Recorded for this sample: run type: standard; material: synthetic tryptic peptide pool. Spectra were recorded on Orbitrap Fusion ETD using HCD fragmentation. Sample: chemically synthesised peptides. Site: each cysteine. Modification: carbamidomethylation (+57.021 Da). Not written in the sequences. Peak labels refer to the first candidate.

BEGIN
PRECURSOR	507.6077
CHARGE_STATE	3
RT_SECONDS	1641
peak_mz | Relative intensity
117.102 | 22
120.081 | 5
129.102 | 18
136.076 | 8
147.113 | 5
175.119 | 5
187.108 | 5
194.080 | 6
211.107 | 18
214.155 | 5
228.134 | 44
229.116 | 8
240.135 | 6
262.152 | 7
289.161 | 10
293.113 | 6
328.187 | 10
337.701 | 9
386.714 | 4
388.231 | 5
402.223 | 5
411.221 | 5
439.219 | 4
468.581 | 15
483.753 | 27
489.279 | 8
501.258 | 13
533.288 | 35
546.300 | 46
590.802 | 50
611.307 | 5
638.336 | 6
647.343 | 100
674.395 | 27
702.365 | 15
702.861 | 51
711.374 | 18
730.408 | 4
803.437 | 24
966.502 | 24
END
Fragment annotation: 175.119 y1 | 289.161 y3 | 388.231 y4 | 489.279 y5 | 546.300 y6 | 674.395 y7 | 337.701 y7(2+) | 803.437 y8 | 402.223 y8(2+) | 966.502 y9 | 483.753 y9(2+) | 533.288 y10(2+) | 590.802 y11(2+) | 647.343 y12(2+) | 711.374 y13(2+) | 228.134 b2 | 638.336 y12-H2O(2+) | 702.365 y13-H2O(2+) | 702.861 y13-NH3(2+) | 211.107 b2-NH3 | 439.219 b4-NH3 | 229.116 internal ID | 293.113 internal YE | 328.187 internal IDV | 136.076 imm Y
Candidate: VQIDVYEKGTVGGR
Conf.: 0.99
PTMs: none | Elemental formula: C66H109N19O22 | Share of listed intensity explained: 82% | Backbone bonds with an ion: 12 of 13 | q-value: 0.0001